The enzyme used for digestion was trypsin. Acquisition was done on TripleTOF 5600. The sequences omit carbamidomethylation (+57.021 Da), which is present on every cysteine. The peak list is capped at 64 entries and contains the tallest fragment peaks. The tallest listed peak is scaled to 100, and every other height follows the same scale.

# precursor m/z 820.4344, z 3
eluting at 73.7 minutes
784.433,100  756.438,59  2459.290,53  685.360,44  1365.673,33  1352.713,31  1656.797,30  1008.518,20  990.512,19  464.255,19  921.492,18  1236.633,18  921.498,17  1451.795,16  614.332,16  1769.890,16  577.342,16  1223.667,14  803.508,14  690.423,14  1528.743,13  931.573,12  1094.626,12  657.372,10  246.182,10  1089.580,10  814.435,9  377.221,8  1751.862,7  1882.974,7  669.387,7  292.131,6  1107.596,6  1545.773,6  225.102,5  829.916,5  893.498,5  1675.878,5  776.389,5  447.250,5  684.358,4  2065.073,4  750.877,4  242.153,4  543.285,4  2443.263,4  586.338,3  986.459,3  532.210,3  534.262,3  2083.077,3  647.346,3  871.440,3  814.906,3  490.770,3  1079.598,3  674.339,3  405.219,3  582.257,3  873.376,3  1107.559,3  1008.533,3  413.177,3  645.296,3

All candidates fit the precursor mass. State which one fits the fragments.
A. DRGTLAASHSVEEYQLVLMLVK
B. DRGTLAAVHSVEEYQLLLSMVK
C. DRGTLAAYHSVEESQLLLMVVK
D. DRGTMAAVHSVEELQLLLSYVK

Choose B, DRGTLAAVHSVEEYQLLLSMVK. Match counts for b and y ions: 5 for A, 27 for B, 5 for C and 2 for D.

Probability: 0.99
Peak assignments: 246.182: y2; 377.221: y3; 464.255: y4; 577.342: y5; 690.423: y6; 803.508: y7; 931.573: y8; 1094.626: y9; 1223.667: y10; 1352.713: y11; 1451.795: y12; 1675.878: y14; 543.285: b5; 614.332: b6; 685.360: b7; 784.433: b8; 921.492: b9; 1008.518: b10; 1107.596: b11; 1236.633: b12; 1365.673: b13; 1528.743: b14; 1656.797: b15; 1769.890: b16; 1882.974: b17; 2083.077: b19; 1107.559: b20^2; 829.916: y14-NH3^2; 413.177: b4-NH3; 990.512: b10-H2O; 1089.580: b11-H2O; 674.339: b13-H2O^2; 1751.862: b16-H2O; 2065.073: b19-H2O; 657.372: a7; 756.438: a8; 893.498: a9; 1079.598: a11; 814.435: parent-H2O^3; 2459.290: parent; 292.131: internal YQ